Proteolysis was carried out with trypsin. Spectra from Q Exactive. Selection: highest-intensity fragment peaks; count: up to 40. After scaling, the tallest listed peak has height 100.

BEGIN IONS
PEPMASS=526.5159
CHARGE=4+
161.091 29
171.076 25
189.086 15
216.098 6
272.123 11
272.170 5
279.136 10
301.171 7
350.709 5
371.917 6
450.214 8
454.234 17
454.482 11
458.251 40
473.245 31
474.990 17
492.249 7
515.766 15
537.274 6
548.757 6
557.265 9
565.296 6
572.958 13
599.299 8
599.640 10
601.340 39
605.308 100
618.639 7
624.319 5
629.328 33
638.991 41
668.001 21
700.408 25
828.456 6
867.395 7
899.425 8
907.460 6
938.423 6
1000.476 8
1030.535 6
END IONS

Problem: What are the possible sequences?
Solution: TSTPSTRN[Deamidated]GAVDSQVKSNPR
Match confidence: very likely, 95%
Other candidates: none in contention

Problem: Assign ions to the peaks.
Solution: 161.091: a2, 171.076: b2-H2O, 189.086: b2, 216.098: int(SQ), 272.123: b3-H2O, 272.170: y2, 301.171: y5²⁺, 350.709: y6²⁺, 454.234: y17⁴⁺, 454.482: y17⁴⁺ isotope, 458.251: y8²⁺, 473.245: y4, 515.766: y9²⁺, 557.265: int(PSTRN[Deamidated]), 565.296: y10²⁺, 572.958: y16³⁺, 601.340: y5, 605.308: y17³⁺, 629.328: y12²⁺, 638.991: y18³⁺, 668.001: y19³⁺, 700.408: y6, 828.456: y7, 907.460: y17²⁺, 1030.535: y9